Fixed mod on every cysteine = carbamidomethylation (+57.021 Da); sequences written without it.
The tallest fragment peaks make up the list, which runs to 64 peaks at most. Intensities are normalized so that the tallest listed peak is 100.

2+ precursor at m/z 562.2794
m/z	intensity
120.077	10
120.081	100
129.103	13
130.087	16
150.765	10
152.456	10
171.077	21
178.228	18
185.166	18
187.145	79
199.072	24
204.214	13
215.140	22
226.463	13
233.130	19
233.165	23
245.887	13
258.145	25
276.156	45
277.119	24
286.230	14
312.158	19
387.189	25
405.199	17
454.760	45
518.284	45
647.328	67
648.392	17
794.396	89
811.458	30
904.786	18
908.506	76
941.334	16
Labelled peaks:
120.081 → imm F
129.103 → y1-18
130.087 → y1-17
199.072 → b2-18
258.145 → y2-18
276.156 → y2
277.119 → internal-FE
312.158 → b3-18
387.189 → y3-18
405.199 → y3
518.284 → y4
647.328 → y5
794.396 → y6
Shortlist:
  ESLFELEEK [99%]
Elemental formula: C50H78N10O19
Monoisotopic mass: 1122.5445 Da
Intensity explained: 51%
Bonds covered: 5 of 8
Protein: WD repeat-containing protein 65, putative (PBANKA_1035700, A0A509AL87)
Protein positions: 1036-1044
Measured neutral mass: 1122.544 Da
Order not fixed by the main ion series: E1-L3, E8-K9

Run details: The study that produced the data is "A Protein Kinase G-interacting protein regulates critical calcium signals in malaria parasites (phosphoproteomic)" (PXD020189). Source species: Plasmodium berghei ANKA. The study examines how the cGMP-dependent protein kinase PKG controls calcium signals in malaria parasites through its partner protein ICM1. Phosphoproteomic analysis in Plasmodium berghei gametocytes maps a densely phosphorylated ICM1 region whose phosphorylation depends on PKG activity. Proteins separated by SDS-PAGE, 180-220 kDa band excised, in-gel trypsin digestion, TiO2 then Fe-NTA phosphopeptide enrichment; nanoLC C18 90 min gradient, Orbitrap Fusion Lumos DDA with HCD. Conditions of this sample: strain: ANKA. Proteolytic enzyme: trypsin. These spectra were measured on Orbitrap Fusion Lumos.